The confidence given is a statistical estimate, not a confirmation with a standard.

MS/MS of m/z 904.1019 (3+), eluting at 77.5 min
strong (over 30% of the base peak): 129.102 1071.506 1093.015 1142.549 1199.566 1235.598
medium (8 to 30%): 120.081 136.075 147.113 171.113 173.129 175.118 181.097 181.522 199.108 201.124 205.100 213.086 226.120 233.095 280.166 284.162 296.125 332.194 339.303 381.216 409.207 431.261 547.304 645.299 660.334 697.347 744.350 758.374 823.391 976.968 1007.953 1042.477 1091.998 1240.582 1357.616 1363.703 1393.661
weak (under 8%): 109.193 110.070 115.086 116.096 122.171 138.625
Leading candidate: IDPTVTMMTVEEKPDVTYNDVGGAK, probability 0.90
Molecular formula: C116H188N28O42S2
Precursor error: -1.4 ppm
Bond coverage: 11 of 24
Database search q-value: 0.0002
Protein: 26S proteasome regulatory subunit 7, putative (TGME49_277500, A0A125YSK6)
Taxon: Toxoplasma gondii
Precursor neutral mass: 2709.284 Da
Order taken from the database: I1-T4, M8-E12, P14-T17, N19-D20, G22-A24
Peak identities:
- y1-H2O, 129.102
- immonium Y, 136.075
- y1, 147.113
- PT-CO internal, 171.113
- PT-H2O internal, 181.097
- PT internal, 199.108
- a2, 201.124
- TM-CO internal, 205.100
- DP internal, 213.086
- TM internal, 233.095
- y4, 332.194
- b4-H2O, 409.207
- y5, 431.261
- y7, 660.334
- b7, 758.374
- y8, 823.391
- y18(2+), 976.968
- y19(2+), 1042.477
- b10-H2O, 1071.506
- y20(2+), 1093.015
- y21(2+), 1142.549
- y12, 1235.598
- y13, 1363.703

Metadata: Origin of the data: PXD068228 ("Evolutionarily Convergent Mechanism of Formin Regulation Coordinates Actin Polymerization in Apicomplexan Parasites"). The sample was obtained from Toxoplasma gondii ME49. Conditions of this sample: strain: ME49; extract: in-gel tryptic digest. Digestion was done with trypsin. Analysis was carried out on Orbitrap Eclipse.